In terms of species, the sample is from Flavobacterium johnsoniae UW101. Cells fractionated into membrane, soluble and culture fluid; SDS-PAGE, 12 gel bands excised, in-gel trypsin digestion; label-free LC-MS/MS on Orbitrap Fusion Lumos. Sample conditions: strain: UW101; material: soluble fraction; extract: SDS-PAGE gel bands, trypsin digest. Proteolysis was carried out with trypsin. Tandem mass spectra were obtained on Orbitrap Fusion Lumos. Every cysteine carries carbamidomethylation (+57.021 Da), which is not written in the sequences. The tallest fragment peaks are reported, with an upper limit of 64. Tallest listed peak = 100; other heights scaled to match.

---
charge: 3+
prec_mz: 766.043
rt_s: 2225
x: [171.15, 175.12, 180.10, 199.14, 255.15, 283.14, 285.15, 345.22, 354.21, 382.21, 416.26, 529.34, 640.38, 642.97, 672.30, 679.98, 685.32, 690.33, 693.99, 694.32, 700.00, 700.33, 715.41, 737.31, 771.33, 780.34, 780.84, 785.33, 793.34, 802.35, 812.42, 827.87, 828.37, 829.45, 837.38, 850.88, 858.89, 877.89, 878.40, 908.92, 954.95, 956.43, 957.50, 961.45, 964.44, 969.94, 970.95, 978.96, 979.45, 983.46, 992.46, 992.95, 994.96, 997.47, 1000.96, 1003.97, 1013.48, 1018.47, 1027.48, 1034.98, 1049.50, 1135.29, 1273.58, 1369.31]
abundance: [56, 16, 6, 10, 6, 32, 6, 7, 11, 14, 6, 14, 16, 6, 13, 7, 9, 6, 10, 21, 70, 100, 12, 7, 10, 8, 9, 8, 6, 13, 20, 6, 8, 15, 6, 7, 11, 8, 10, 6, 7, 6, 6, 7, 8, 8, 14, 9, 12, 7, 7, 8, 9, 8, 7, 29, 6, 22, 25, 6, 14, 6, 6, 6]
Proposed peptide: VVPGQVLSEGYATQNGELALGR with a potassium ion in place of a proton (+37.956 Da) (unlocalised), good
Source protein: DNA-directed RNA polymerase subunit beta (rpoB, A5FIJ3) | Position in protein: 742-763 | Taxon: Flavobacterium johnsoniae | Observed mass: 2295.107 Da
Identified fragments: 171.15 a2; 175.12 y1; 199.14 b2; 283.14 PGQ internal; 285.15 GQV internal; 345.22 y3; 382.21 VPGQ internal; 416.26 y4; 529.34 y5; 640.38 y6-H2O; 700.00 y20 3+; 700.33 y20 3+ isotope; 715.41 y7; 793.34 y15-H2O 2+; 802.35 y15 2+; 812.42 y8-NH3; 829.45 y8; 858.89 y16 2+; 957.50 y9; 992.46 y19-NH3 2+; 1000.96 y19 2+; 1049.50 y20 2+